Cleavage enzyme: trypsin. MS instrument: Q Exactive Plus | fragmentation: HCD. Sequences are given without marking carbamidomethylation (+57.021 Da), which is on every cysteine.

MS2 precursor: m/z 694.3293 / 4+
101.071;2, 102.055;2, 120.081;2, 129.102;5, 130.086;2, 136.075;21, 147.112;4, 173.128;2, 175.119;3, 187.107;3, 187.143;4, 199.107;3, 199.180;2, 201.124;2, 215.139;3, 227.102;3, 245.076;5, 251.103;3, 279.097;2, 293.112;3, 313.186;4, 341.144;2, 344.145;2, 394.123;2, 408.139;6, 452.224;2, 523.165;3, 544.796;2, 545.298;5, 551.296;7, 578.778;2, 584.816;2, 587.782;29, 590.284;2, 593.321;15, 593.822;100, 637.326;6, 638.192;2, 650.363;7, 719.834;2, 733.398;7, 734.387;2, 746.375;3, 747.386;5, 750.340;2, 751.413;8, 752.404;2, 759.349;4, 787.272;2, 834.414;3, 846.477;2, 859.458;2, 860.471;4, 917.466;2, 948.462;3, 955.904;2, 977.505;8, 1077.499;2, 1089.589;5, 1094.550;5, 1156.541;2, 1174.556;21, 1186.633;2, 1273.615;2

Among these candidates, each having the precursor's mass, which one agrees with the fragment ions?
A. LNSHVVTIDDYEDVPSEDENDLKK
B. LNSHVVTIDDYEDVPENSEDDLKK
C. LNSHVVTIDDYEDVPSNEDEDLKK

B = LNSHVVTIDDYEDVPENSEDDLKK. Count the b and y ions that match: 13 for A, 16 for B and 14 for C.

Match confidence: 99%
What each peak is:
147.112 y1
747.386 y6
834.414 y7
948.462 y8
1077.499 y9
1174.556 y10
587.782 y10 2+
1273.615 y11
637.326 y11 2+
759.349 y13 2+
955.904 y16 2+
452.224 b4
551.296 b5
650.363 b6
751.413 b7
1094.550 b10
129.102 y1-H2O
130.086 y1-NH3
1156.541 y10-H2O
578.778 y10-H2O 2+
750.340 y13-H2O 2+
733.398 b7-H2O
734.387 b7-NH3
846.477 b8-H2O
341.144 int PEN
344.145 int IDD
394.123 int DDY
408.139 int DYE
523.165 int DDYE
102.055 imm. E
136.075 imm. Y